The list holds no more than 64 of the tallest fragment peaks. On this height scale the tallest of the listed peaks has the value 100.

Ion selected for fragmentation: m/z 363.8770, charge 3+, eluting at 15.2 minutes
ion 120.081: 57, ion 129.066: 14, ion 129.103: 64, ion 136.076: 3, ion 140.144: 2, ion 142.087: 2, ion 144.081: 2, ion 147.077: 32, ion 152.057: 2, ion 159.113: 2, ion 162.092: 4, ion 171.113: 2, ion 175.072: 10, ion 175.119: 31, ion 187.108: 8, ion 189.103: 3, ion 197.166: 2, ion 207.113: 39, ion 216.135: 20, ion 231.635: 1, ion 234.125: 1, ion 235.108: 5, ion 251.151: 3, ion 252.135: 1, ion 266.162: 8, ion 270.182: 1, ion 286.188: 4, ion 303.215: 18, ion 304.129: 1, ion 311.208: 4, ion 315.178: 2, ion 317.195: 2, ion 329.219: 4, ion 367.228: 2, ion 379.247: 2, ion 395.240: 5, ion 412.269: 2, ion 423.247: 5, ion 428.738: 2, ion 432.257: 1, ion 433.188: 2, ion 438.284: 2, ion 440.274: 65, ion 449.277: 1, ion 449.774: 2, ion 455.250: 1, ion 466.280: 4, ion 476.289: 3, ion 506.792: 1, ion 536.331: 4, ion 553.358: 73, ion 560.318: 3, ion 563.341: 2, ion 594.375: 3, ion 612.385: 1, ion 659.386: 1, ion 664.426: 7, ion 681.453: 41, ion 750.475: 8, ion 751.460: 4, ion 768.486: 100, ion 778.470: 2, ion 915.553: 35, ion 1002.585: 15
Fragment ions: y1 175.119 | y2 303.215 | y3 440.274 | y4 553.358 | y5 681.453 | y6 768.486 | y7 915.553 | y8 1002.585 | b2 175.072 | y2-NH3 286.188 | y3-NH3 423.247 | y4-NH3 536.331 | y5-NH3 664.426 | y6-H2O 750.475 | y6-NH3 751.460 | y7-H2O++ 449.277 | b3-H2O 304.129 | a2 147.077 | internal SF-CO 207.113 | internal SK 216.135 | internal SF 235.108 | internal IH 251.151 | internal HK 266.162 | internal SKI-H2O 311.208 | internal SKI 329.219 | internal KIH 379.247 | internal SKIH 466.280 | internal FSKI 476.289 | imm. F 120.081
Interpretation: SSFSKIHKR
ID confidence: confident, 99%
Elemental formula: C48H80N16O13 | Theoretical neutral mass: 1088.6091 Da | Share of listed intensity explained: 80% | Bonds covered: 8 of 8 | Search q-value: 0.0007 | Protein: Zinc finger protein 644 (ZNF644, Q9H582) | Residues: 672-680 | Taxon: Homo sapiens | Observed mass: 1088.609 Da

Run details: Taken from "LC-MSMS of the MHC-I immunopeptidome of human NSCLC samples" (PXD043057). The sample material stems from Homo sapiens. Sample details: material: lung tumor tissue; clinical group: non-small cell lung carcinoma; extract: MHC class I immunoprecipitation (W6/32), eluted peptides. No protease digestion was performed before the peptides were measured. Spectra were acquired on orbitrap.